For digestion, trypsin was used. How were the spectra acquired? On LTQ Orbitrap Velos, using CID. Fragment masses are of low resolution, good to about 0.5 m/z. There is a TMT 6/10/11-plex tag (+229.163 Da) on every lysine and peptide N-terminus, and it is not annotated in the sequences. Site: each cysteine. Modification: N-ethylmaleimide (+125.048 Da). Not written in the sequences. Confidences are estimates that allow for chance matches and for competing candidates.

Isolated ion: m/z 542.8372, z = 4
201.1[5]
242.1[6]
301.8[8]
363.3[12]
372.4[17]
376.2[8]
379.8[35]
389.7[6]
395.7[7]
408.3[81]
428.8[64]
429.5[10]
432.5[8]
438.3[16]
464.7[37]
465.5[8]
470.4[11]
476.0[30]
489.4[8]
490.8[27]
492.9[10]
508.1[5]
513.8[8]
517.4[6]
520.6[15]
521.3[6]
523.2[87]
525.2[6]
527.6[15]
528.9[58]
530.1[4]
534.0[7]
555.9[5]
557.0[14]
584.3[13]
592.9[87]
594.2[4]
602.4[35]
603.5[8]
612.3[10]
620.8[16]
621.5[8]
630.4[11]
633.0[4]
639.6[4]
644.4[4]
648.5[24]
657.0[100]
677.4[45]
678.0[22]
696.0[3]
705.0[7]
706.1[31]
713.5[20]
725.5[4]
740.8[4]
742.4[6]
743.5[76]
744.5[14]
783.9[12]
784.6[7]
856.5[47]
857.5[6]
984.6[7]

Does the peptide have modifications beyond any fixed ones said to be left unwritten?
The answer is no.

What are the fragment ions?
- 376.2: y1 +K
- 602.4: y3 +PE
- 301.8: y3 2+
- 379.8: y4 2+ +R
- 408.3: y5 2+ +G
- 464.7: y6 2+ +L
- 528.9: y7 2+ +Q
- 592.9: y8 2+ +Q
- 657.0: y9 2+ +Q
- 438.3: y9 3+
- 713.5: y10 2+ +L
- 476.0: y10 3+
- 630.4: b4
- 743.5: b5 +I
- 372.4: b5 2+
- 856.5: b6 +L
- 984.6: b7 +Q
- 492.9: b7 2+
- 557.0: b8 2+ +Q
- 620.8: b9 2+ +Q
- 677.4: b10 2+ +L
- 706.1: b11 2+ +G
- 783.9: b12 2+ +R
- 525.2: b3-H2O
- 725.5: b5-H2O
- 612.3: b4-H2O or b9-H2O 2+
- 603.5: y3 isotope
- 744.5: b5 isotope
- 857.5: b6 isotope

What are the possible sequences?
ISLSILQQQLGRPEK (prob. 0.99)